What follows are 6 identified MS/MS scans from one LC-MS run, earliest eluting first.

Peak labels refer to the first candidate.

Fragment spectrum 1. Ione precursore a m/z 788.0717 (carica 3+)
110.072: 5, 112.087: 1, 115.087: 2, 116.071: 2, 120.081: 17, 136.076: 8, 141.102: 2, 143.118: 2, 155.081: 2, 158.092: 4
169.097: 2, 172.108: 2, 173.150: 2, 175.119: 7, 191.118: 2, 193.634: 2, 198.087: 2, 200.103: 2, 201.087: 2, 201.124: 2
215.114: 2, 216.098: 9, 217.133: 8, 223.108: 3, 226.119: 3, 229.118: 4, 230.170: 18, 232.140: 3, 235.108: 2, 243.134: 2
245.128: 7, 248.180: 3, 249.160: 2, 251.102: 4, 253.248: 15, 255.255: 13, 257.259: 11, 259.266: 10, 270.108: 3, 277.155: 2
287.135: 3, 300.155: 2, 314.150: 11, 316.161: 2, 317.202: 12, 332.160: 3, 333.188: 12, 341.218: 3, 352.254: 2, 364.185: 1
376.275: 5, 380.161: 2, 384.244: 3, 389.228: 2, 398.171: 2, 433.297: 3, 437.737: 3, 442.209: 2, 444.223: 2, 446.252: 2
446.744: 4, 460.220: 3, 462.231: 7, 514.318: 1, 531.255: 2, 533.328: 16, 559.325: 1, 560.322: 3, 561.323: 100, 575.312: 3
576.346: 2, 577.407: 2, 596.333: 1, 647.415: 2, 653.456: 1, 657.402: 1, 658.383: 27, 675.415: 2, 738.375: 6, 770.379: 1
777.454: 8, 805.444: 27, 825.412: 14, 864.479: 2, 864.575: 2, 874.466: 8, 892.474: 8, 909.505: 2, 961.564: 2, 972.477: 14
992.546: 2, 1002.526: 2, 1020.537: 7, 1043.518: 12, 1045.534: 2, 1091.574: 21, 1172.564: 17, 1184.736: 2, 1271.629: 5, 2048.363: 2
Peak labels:
175.119 → y(1) +R
232.140 → y(2) +G
333.188 → y(3) +T
462.231 → y(4) +E
575.312 → y(5) +L
738.375 → y(6) +Y
825.412 → y(7) +S
972.477 → y(8) +F
1043.518 → y(9) +A
1172.564 → y(10) +E
1271.629 → y(11) +V
317.202 → b(1) +(+229.16)-S
561.323 → b(3) +PF
658.383 → b(4) +P
805.444 → b(5) +F
892.474 → b(6) +S
1020.537 → b(7) +Q
1091.574 → b(8) +A
158.092 → y(1)-NH3
215.114 → y(2)-NH3
316.161 → y(3)-NH3
444.223 → y(4)-H2O
223.108 → y(4)-NH3^2+
770.379 → y(14)-H2O^2+
874.466 → b(6)-H2O
1002.526 → b(7)-H2O
533.328 → a(3)
777.454 → a(5)
864.479 → a(6)
992.546 → a(7)
172.108 → int QA-CO
198.087 → int SQ-H2O
200.103 → int QA
201.087 → int EA
201.124 → int VE-CO
216.098 → int SQ
217.133 → int PF-CO
229.118 → int VE
235.108 → int FS
243.134 → int LE
245.128 → int PF
249.160 → int YL-CO
251.102 → int SY
277.155 → int YL
287.135 → int SQA
300.155 → int AVE
314.150 → int PFS-H2O
332.160 → int PFS
364.185 → int SYL
380.161 → int FSY-H2O
398.171 → int FSY
460.220 → int PFSQ
531.255 → int PFSQA
112.087 → imm R-NH3
120.081 → imm F
136.076 → imm Y
230.170 → tag ion
Peptide candidates:
#1 (+229.16)-SPFPFSQAVEAFSYLETGR, probability 99%
Calculated monoisotopic mass: 2361.1844 Da | Precursor mass error: +3.8 ppm | Stretches of unproven order: P2-F3

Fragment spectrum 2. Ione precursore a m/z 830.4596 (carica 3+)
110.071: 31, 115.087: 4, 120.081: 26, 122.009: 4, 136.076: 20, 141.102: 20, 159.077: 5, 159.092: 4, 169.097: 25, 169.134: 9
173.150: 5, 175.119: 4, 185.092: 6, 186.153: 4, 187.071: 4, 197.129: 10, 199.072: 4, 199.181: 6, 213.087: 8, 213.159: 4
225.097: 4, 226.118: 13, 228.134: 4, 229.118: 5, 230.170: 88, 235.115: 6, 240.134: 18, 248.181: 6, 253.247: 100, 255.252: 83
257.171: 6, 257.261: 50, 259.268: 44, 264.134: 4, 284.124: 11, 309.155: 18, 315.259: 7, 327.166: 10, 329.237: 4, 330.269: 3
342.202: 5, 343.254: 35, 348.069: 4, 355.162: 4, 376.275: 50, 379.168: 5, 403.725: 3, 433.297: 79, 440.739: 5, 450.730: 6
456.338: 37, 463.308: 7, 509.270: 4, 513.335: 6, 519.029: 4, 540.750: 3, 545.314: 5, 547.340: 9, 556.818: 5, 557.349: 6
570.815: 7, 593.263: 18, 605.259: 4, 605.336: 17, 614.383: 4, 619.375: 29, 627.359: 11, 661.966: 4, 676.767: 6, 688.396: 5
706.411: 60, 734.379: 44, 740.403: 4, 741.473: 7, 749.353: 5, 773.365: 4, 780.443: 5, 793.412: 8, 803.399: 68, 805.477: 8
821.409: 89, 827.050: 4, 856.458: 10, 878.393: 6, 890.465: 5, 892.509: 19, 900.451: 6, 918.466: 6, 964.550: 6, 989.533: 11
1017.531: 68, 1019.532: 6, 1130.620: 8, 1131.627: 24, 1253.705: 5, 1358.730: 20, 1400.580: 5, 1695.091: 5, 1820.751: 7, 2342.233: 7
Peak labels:
376.275 → y(1) +K[+229.1629]
433.297 → y(2) +G
619.375 → y(3) +W
706.411 → y(4) +S
805.477 → y(5) +V
892.509 → y(6) +S
1131.627 → y(9) +PAA
343.254 → b(1) +[+229.1629]-L
456.338 → b(2) +I
605.336 → b(3) +C[+45.9877]
734.379 → b(4) +E
821.409 → b(5) +S
918.466 → b(6) +P
1017.531 → b(7) +V
1130.620 → b(8) +L
1358.730 → b(10) +LD
688.396 → y(4)-H2O
803.399 → b(5)-H2O
900.451 → b(6)-H2O
315.259 → a(1)
793.412 → a(5)
890.465 → a(6)
989.533 → a(7)
141.102 → int PA-CO
159.077 → int AS
169.097 → int PA
169.134 → int PV-CO
185.092 → int SP
197.129 → int PV
213.087 → int DP
213.159 → int VL
229.118 → int LD
240.134 → int PAA
284.124 → int DPA
327.166 → int PAAS
342.202 → int LLD
355.162 → int DPAA
159.092 → imm W
230.170 → tag ion
Peptide candidates:
#1 [+229.1629]-LIC[+45.9877]ESPVLLDPAASVSWGK[+229.1629], probability 90%
Protein's organism: Pisum sativum

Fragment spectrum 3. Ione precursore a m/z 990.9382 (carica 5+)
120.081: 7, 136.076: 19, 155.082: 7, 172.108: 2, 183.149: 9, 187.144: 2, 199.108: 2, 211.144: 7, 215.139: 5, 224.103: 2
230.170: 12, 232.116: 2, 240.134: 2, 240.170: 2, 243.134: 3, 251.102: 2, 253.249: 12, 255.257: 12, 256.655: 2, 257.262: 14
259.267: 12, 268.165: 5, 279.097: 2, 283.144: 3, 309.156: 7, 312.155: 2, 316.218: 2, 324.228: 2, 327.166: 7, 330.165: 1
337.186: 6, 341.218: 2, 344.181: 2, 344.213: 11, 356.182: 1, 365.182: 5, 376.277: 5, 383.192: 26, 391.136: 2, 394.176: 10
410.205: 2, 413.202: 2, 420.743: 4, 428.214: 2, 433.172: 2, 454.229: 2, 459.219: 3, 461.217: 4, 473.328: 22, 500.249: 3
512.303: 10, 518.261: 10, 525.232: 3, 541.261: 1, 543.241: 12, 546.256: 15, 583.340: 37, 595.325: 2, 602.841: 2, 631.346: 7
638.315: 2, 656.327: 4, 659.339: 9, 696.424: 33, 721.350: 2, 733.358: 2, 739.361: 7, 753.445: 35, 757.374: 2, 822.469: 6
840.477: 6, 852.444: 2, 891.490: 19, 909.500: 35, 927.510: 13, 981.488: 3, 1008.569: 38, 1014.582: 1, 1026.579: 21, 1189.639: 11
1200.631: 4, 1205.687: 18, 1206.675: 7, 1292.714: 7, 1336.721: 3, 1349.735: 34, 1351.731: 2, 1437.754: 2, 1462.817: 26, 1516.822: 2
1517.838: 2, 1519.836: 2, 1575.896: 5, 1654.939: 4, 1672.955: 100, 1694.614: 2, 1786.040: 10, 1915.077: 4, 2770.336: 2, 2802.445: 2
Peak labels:
376.277 → y(1) +K[+229.1629]
473.328 → y(2) +P
1205.687 → y(6)
1292.714 → y(7) +S
1349.735 → y(8) +G
1462.817 → y(9) +L
1575.896 → y(10) +I
1672.955 → y(11) +P
1786.040 → y(12) +I
1915.077 → y(13) +E
1014.582 → y(14)^2+ +I
344.213 → b(1) +[+229.1629]-N
512.303 → b(3) +PA
583.340 → b(4) +A
696.424 → b(5) +L
753.445 → b(6) +G
840.477 → b(7) +S
927.510 → b(8) +S
1026.579 → b(9) +V
1189.639 → b(10) +Y
1336.721 → b(11) +F
1437.754 → b(12) +T
1654.939 → y(11)-H2O
822.469 → b(7)-H2O
909.500 → b(8)-H2O
1008.569 → b(9)-H2O
316.218 → a(1)
155.082 → int PG
183.149 → int IP-CO
187.144 → int LT-CO
199.108 → int PT
211.144 → int IP
215.139 → int LT
240.134 → int PAA
243.134 → int IE
251.102 → int DY-CO
268.165 → int PGL
279.097 → int DY
309.156 → int PTQ-H2O
312.155 → int TDL-H2O
324.228 → int IPI
327.166 → int PTQ
330.165 → int TDL
344.181 → int TIE
383.192 → int PGLD
410.205 → int VYF
428.214 → int PTQT
543.241 → int PTQTD
546.256 → int PGLDY
656.327 → int PTQTDL
659.339 → int PGLDYI
733.358 → int PC[+45.9877]K[+229.1629]E
120.081 → imm F
136.076 → imm Y
230.170 → tag ion
Peptide candidates:
#1 [+229.1629]-NPAALGSSVYFTAPGLDYIPTQTDLTIEIPILGSPC[+45.9877]K[+229.1629]EPK[+229.1629], probability 90%
Protein's organism: Pisum sativum

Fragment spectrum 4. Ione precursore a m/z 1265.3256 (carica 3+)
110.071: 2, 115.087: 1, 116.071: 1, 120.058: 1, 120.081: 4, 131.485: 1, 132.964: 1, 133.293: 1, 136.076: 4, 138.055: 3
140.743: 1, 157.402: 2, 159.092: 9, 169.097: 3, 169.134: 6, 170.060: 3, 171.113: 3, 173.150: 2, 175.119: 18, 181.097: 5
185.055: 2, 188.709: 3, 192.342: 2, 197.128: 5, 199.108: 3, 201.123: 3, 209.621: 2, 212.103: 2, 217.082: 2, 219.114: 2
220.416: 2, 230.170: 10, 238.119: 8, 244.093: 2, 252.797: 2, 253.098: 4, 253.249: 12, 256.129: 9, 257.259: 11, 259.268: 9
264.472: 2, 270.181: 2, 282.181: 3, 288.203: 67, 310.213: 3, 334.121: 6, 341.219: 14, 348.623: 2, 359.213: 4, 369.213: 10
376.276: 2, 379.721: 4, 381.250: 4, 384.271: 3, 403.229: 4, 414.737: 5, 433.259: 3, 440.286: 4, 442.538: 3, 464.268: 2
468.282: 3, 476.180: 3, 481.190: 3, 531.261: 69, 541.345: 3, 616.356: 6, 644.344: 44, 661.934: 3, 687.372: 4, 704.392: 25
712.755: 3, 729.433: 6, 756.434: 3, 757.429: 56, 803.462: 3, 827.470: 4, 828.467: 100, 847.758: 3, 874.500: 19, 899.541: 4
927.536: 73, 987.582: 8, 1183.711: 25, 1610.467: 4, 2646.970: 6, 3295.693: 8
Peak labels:
175.119 → y(1) +R
288.203 → y(2) +I
403.229 → y(3) +D
704.392 → y(6) +SLT
803.462 → y(7) +V
874.500 → y(8) +A
987.582 → y(9) +I
1183.711 → y(11) +PV
359.213 → b(1) +(+229.16)-E
531.261 → b(3) +GD
644.344 → b(4) +I
757.429 → b(5) +I
828.467 → b(6) +A
927.536 → b(7) +V
687.372 → y(6)-NH3
729.433 → a(5)
899.541 → a(7)
169.134 → int VP-CO
171.113 → int AV
181.097 → int PT-H2O
197.128 → int VP
199.108 → int PT
201.123 → int SL
217.082 → int DT
238.119 → int PTG-H2O
244.093 → int DQ
256.129 → int PTG
270.181 → int GIV
310.213 → int PVI
334.121 → int WM(+15.99)
369.213 → int AVPT
381.250 → int IAVP
468.282 → int PTGIV
481.190 → int FWM(+15.99)
120.081 → imm F
136.076 → imm Y
159.092 → imm W
230.170 → tag ion
Peptide candidates:
#1 (+229.16)-EGDIIAVPTGIVFWM(+15.99)YNDQDTPVIAVSLTDIR, probability 90%
Calculated monoisotopic mass: 3792.9487 Da | Precursor mass error: +1.6 ppm | Stretches of unproven order: G2-D3, P8-T21, P22-V23, S27-T29

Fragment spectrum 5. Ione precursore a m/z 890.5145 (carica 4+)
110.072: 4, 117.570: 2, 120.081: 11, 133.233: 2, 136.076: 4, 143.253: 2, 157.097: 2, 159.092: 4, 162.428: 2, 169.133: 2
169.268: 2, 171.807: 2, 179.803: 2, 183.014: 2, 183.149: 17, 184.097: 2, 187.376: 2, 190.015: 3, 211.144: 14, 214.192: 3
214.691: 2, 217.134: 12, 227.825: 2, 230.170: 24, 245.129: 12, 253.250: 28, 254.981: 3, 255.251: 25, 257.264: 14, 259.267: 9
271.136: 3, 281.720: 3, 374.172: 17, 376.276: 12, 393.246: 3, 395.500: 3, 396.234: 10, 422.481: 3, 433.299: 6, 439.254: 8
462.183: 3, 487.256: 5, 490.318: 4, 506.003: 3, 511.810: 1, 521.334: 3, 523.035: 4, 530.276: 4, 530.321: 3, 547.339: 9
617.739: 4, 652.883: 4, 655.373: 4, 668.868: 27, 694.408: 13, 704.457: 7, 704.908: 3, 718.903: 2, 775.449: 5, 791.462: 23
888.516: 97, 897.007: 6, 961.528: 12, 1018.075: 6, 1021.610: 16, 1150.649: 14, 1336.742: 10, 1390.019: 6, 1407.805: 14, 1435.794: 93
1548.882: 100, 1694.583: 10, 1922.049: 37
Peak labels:
376.276 → y(1) +K(+229.16)
490.318 → y(2) +N
547.339 → y(3) +G
694.408 → y(4) +F
791.462 → y(5) +P
396.234 → y(5)^2+
888.516 → y(6) +P
1021.610 → b(5)
1150.649 → b(6) +E
1336.742 → b(7) +W
668.868 → b(7)^2+
1435.794 → b(8) +V
1548.882 → b(9) +L
897.007 → b(11)^2+ +PF
1922.049 → b(12) +E
961.528 → b(12)^2+
1018.075 → b(13)^2+ +I
704.908 → y(11)-NH3^2+
521.334 → a(3)
1407.805 → a(8)
157.097 → int GV
183.149 → int LP-CO
211.144 → int LP
217.134 → int PF-CO
245.129 → int PF
374.172 → int PFE
439.254 → int EIVP
487.256 → int LPFE
120.081 → imm F
136.076 → imm Y
159.092 → imm W
230.170 → tag ion
Peptide candidates:
#1 (+229.16)-YGVK(+229.16)DEWVLPFEIVPIIDVPPFGNK(+229.16), probability 99%
Calculated monoisotopic mass: 3558.0147 Da | Precursor mass error: +4.0 ppm | Protein's organism: Pisum sativum | Stretches of unproven order: Y1-D5, P10-F11, V14-V19

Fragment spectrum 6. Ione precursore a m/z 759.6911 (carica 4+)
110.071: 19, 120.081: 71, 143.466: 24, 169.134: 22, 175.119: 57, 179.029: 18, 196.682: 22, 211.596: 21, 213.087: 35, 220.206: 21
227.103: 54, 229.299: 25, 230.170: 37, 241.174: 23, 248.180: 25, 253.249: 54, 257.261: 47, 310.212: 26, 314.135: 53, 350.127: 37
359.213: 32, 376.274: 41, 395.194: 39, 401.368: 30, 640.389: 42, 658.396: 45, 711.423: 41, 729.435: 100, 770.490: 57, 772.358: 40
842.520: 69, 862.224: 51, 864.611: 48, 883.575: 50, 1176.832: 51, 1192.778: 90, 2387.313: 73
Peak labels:
175.119 → y(1) +R
770.490 → y(7)
883.575 → y(8) +L
1192.778 → y(11) +PVL
359.213 → b(1) +(+229.16)-E
658.396 → b(4) +LVS
729.435 → b(5) +A
842.520 → b(6) +L
640.389 → b(4)-H2O
711.423 → b(5)-H2O
213.087 → int PD
227.103 → int PE
310.212 → int PVL
314.135 → int PES
120.081 → imm F
230.170 → tag ion
Peptide candidates:
#1 (+229.16)-ELVSALPDMFPESVVPVLLQAALLVR, probability 90%
Calculated monoisotopic mass: 3034.7344 Da | Precursor mass error: +0.3 ppm | Protein's organism: Pisum sativum | Stretches of unproven order: L2-S4, P7-V15, P16-L18, Q20-V25

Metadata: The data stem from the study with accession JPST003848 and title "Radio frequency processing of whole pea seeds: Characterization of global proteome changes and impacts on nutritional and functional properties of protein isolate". The sample derives from Lathyrus oleraceus subsp. oleraceus. Enzyme: trypsin. These spectra were measured on Q Exactive.